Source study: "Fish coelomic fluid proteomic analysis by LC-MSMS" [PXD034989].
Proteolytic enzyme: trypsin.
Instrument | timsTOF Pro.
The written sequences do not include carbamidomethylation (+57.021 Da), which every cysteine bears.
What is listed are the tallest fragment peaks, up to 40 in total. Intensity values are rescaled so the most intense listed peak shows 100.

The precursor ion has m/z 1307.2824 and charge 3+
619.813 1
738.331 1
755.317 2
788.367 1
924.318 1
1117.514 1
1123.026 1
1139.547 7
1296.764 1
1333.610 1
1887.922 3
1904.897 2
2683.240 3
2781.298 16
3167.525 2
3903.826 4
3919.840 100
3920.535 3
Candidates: {"EVHCDIPPNVENAVIISEPEEFYVPGSTVTYVCR": "60%"}
Labelled peaks:
1139.55,y10
619.81,y11++
738.33,b13++
1887.92,b17
2781.30,b24
3919.84,prec